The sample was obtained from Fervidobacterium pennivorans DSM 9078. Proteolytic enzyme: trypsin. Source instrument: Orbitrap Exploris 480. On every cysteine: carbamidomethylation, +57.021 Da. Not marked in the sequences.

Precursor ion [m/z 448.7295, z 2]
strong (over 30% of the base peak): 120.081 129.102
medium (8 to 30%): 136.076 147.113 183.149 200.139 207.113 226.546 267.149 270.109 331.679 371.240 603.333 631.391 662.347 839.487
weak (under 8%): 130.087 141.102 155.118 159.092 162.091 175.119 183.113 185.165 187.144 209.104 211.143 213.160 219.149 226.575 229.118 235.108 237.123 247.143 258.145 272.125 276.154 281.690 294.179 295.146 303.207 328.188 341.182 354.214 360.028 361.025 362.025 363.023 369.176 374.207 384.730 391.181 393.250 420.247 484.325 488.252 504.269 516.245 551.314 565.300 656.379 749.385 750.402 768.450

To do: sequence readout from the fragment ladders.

In neutral form, the 2+ precursor at m/z 448.7295 has a mass of 895.444 Da.

y series from the C-terminal end, starting value H2O + H+ (19.018):
y1 147.113: +128.095 = K
y2 294.179: +147.066 = F
y3 393.250: +99.071 = V
y5 565.300: +172.050 = a gap, perhaps D + G
y6 662.347: +97.047 = P
y7 749.385: +87.038 = S
Subtracting the last y ion from MH+: 147.07 = F

That gives FSP<gap 172.050>VFK; these steps do not settle the rest.

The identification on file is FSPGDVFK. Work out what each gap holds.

- GD: calculated 172.048, observed 172.050
Calculated mass 895.444 Da; observed 895.444 Da.

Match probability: 0.99
Fragment matches:
- 147.113: y1+
- 294.179: y2+
- 393.250: y3+
- 565.300: y5+
- 662.347: y6+
- 331.679: y6++
- 749.385: y7+
- 235.108: b2+
- 129.102: y1-H2O+
- 130.087: y1-NH3+
- 207.113: a2+
- 270.109: int(PGD)
- 272.125: int(GDV)
- 369.176: int(PGDV)
- 516.245: int(PGDVF)
- 120.081: F immonium